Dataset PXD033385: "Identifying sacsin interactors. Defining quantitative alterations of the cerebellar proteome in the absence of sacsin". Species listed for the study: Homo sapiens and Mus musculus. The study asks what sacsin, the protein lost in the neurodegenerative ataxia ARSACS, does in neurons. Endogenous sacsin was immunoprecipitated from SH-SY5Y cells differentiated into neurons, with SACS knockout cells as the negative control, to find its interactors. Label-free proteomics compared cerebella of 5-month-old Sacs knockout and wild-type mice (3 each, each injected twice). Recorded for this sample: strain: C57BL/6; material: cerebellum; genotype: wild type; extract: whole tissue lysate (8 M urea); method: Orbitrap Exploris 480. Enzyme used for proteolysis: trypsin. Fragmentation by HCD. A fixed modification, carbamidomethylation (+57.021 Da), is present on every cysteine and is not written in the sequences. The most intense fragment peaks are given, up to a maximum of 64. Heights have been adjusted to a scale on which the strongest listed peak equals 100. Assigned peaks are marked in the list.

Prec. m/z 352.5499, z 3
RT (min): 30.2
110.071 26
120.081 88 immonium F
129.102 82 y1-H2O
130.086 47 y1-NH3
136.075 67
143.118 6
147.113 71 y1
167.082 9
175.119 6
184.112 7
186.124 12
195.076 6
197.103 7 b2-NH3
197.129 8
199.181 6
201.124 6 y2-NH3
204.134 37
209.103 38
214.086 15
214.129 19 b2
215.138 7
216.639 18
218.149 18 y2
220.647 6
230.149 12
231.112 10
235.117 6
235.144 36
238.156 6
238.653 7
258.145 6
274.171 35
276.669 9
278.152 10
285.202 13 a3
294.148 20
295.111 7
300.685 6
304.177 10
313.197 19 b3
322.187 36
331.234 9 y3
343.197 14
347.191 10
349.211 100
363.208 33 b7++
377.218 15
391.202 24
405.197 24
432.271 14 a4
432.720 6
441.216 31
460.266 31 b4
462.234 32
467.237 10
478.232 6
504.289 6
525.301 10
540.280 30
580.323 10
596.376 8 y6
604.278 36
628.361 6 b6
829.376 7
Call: GRVFVS[Dehydrated]PLAK
Confidence: fairly high, 85%
Mods: dehydration on S6
Calculated mass: 1054.6287 Da
Error: -0.8 ppm
Intensity explained: 35%
Bond coverage: 7 of 9
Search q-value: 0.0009
Order taken from the database: G1-R2, V5-S6